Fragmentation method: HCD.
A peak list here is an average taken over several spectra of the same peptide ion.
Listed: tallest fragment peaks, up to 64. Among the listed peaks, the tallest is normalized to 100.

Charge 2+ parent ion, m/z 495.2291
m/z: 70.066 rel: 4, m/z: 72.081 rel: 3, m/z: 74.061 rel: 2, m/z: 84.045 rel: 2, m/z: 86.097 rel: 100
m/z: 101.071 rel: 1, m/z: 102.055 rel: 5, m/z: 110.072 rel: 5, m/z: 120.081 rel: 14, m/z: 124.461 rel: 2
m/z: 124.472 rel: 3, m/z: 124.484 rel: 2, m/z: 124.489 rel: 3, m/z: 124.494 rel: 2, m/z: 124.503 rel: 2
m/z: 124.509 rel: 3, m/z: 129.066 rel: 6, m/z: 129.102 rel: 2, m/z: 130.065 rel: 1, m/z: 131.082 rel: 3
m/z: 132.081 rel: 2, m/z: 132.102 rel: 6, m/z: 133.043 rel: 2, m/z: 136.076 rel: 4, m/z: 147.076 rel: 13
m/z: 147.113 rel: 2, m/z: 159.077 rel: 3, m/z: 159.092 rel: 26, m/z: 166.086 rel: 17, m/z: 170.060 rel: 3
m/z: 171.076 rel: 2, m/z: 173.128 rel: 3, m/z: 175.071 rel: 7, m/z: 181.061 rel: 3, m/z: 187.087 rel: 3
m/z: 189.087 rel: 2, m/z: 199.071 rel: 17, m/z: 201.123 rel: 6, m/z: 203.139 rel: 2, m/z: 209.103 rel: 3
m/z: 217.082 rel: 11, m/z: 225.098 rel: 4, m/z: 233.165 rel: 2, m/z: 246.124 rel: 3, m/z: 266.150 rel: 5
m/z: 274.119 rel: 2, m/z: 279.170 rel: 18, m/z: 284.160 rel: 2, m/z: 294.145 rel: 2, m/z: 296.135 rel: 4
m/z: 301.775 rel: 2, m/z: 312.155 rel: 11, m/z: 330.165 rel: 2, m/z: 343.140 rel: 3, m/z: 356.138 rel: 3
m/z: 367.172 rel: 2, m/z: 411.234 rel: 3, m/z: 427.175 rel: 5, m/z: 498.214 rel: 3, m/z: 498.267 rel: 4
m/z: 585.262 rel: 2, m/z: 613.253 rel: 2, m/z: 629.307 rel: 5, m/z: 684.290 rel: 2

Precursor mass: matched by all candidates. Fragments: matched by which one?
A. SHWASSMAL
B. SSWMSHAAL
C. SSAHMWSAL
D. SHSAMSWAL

(B)
Matching the b and y ions to the spectrum gives 3 for A, 6 for B, 3 for C and 3 for D.

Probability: 99%
Identified fragments: 86.10 imm. L/I; 159.09 imm. W; 147.08 a2; 175.07 b2; 132.10 y1; 427.18 MSHA internal; 110.07 imm. H; 629.31 y6; 225.10 SH internal; 498.27 y5; 296.14 SHA internal; 356.14 MSH internal; 343.14 b3-18; 246.12 SW-28 internal; 411.23 y4; 209.10 HA internal; 274.12 SW internal; 367.17 SHAA internal; 203.14 y2